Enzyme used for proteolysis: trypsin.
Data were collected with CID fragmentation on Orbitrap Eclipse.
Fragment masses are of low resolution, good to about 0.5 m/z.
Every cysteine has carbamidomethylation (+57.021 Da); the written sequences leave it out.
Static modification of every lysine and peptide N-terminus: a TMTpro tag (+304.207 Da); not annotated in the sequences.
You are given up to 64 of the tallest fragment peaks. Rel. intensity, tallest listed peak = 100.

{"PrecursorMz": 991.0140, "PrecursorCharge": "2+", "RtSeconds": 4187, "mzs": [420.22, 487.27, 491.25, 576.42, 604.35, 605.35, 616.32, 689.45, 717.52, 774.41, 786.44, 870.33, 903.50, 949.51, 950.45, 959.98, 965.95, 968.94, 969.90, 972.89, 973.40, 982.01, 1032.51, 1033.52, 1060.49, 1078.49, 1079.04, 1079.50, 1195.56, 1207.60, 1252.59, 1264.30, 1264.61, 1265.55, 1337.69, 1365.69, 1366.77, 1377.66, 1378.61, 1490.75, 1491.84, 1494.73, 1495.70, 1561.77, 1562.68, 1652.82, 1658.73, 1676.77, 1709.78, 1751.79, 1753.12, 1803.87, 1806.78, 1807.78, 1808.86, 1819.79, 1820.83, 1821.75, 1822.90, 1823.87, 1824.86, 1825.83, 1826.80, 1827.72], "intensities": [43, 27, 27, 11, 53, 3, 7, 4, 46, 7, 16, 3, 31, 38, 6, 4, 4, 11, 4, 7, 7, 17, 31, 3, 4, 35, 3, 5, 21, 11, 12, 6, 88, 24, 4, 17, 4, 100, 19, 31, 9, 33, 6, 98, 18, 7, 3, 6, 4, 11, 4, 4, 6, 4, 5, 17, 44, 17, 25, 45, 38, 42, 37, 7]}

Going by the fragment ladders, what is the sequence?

The precursor's neutral mass is 1980.013 Da, given m/z 991.0140 and charge 2+.

y ladder, read from the C-terminal end, beginning with water plus a proton (19.018):
y? 487.27: +468.25 = a gap of unknown composition
y? 616.32: +129.05 = E
y? 786.44: +170.12 = a gap that may be A + V, or G + L/I (this step gives no order)
y? 949.51: +163.07 = Y
y? 1078.49: +128.98 = E
y? 1207.60: +129.11 = E
y? 1264.61: +57.01 = G
y? 1377.66: +113.05 = L/I
y? 1490.75: +113.09 = L/I
y? 1561.77: +71.02 = A
From the last y ion to the whole peptide (MH+): 419.25 = D with the terminal +304.21

Starting from a proton (1.007), the b series reads from the N-terminus:
b1 420.22: +419.21 = D with the terminal +304.21
b2 491.25: +71.03 = A
b3 604.35: +113.10 = L/I
b4 717.52: +113.17 = L/I
b5 774.41: +56.89 = G
b6 903.50: +129.09 = E
b7 1032.51: +129.01 = E
b8 1195.56: +163.05 = Y
b9 1252.59: +57.03 = G
b10 1365.69: +113.10 = L/I
b11 1494.73: +129.04 = E
b13 1652.82: +158.09 = a gap that may be A + S, or G + T (this step gives no order)
b14 1709.78: +56.96 = G
b15 1806.78: +97.00 = P
From the last b ion up to MH+ less water: 156.23 = R

Partial sequence: DALLGEEYGLE{158.09}GPR. I and L are not distinguished.

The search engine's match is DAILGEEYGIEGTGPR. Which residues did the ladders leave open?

The gap of 158.09 is GT, calculated 158.069.
Calculated mass 1980.012 Da; observed 1980.013 Da.

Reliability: 0.99
Marked peaks:
b1	420.22
y5	487.27
b2	491.25
a3	576.42
b3	604.35
b3 13C	605.35
y6	616.32
b4	717.52
b5	774.41
y8	786.44
b6	903.50
y9	949.51
y9 13C	950.45
parent-H2O^2+	982.01
b7	1032.51
b7 13C	1033.52
y10-H2O	1060.49
y10	1078.49
b8	1195.56
y11	1207.60
b9	1252.59
y12	1264.61
y12 13C	1265.55
a10	1337.69
b10	1365.69
b10 13C	1366.77
y13	1377.66
y13 13C	1378.61
y14	1490.75
y14 13C	1491.84
b11	1494.73
b11 13C	1495.70
y15	1561.77
y15 13C	1562.68
b13	1652.82
b14	1709.78
b15	1806.78
b15 13C	1807.78